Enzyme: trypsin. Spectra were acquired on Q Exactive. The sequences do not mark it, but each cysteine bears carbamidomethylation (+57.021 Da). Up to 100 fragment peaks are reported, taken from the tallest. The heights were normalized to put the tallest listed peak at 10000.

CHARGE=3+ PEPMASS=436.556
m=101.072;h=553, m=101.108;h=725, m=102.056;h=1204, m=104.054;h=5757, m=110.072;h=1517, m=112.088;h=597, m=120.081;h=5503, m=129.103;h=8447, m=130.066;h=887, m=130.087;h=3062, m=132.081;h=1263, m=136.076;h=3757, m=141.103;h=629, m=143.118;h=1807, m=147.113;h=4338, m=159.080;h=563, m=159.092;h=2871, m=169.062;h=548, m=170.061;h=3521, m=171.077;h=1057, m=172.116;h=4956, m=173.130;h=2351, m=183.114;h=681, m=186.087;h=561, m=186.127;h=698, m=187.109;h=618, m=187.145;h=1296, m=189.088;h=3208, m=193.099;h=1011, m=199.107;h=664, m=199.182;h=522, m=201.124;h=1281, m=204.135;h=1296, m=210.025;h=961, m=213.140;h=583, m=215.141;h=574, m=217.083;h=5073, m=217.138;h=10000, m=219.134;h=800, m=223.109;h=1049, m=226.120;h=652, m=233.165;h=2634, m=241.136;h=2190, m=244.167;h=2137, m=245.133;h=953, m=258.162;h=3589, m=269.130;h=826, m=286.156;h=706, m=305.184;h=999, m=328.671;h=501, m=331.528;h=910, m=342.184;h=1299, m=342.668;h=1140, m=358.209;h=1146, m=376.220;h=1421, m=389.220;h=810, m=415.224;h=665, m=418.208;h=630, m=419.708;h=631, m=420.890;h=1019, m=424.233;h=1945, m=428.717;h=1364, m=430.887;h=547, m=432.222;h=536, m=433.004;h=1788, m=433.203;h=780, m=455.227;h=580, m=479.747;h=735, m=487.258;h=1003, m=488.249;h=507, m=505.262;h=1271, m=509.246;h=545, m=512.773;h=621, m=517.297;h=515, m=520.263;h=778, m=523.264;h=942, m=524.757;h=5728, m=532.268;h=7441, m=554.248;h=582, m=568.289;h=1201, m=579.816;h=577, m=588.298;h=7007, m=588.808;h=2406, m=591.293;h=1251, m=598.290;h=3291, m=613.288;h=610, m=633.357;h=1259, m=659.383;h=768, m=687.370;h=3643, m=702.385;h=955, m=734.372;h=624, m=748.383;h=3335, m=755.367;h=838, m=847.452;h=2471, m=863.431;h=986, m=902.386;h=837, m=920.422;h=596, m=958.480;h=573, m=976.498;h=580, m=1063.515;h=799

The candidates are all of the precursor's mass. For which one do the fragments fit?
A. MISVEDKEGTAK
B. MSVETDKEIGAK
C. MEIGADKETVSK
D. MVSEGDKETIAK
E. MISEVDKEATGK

E fits best. A count of matched b and y ions gives 10 for A, 3 for B, 2 for C, 2 for D and 14 for E.

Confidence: 0.99
Annotation:
mz,ion
147.113,y1
204.135,y2
305.184,y3
376.220,y4
505.262,y5
633.357,y6
748.383,y7
847.452,y8
424.233,y8^2
976.498,y9
1063.515,y10
532.268,y10^2
588.808,y11^2
245.133,b2
129.103,y1-H2O
130.087,y1-NH3
187.109,y2-NH3
358.209,y4-H2O
487.258,y5-H2O
415.224,y8-H2O^2
958.480,y9-H2O
479.747,y9-H2O^2
523.264,y10-H2O^2
217.138,a2
430.887,parent-NH3^3
101.108,imm. K
102.056,imm. E
104.054,imm. M